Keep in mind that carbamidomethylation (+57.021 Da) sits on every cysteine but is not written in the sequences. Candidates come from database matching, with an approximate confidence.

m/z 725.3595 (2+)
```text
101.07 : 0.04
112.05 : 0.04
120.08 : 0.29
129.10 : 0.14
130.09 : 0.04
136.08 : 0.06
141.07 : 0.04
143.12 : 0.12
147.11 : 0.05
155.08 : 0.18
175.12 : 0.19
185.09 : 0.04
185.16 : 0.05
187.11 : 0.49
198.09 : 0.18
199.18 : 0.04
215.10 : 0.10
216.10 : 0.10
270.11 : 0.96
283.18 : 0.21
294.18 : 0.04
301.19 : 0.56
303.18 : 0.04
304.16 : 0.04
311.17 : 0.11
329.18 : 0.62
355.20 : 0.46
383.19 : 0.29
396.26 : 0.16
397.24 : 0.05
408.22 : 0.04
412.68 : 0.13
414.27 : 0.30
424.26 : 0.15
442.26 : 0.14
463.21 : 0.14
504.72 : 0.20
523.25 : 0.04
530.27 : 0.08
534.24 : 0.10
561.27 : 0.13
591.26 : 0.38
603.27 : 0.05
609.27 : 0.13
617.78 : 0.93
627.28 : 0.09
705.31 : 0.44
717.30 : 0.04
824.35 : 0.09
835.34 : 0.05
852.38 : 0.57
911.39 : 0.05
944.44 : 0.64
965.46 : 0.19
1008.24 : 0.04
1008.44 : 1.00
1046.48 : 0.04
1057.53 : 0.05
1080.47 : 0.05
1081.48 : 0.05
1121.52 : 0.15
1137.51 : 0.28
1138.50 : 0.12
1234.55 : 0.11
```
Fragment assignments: 120.08 -> imm. F; 141.07 -> b2-H2O; 175.12 -> y1; 198.09 -> b3-H2O; 216.10 -> b3; 301.19 -> a4; 304.16 -> y2; 311.17 -> b4-H2O; 329.18 -> b4; 412.68 -> y6++; 414.27 -> a5; 424.26 -> b5-H2O; 442.26 -> b5; 504.72 -> y8++; 561.27 -> y9++; 824.35 -> y6; 911.39 -> y7; 944.44 -> y8-CH4SO; 1008.44 -> y8; 1057.53 -> y9-CH4SO; 1121.52 -> y9
Rank 1: GTGIIPSPM[Oxidation]FEER (high)
Modifications: oxidation on M9
Calculated mass: 1448.6970 Da
Precursor error: +5.2 ppm
Intensity explained: 40%
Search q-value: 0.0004
Another precursor seems to contribute: DVPGDIFNGACQR [z=2] - 215.10 -> b2; 303.18 -> y2; 463.21 -> y3; 534.24 -> y4; 591.26 -> y5; 705.31 -> y6; 852.38 -> y7; 965.46 -> y8; 1137.51 -> y10

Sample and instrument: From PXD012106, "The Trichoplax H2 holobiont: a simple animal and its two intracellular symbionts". Sample: Trichoplax sp. H2. Experimental condition: material: whole animals. Proteins were subjected to digestion with trypsin. The spectra come from Q Exactive, and fragmentation was by HCD.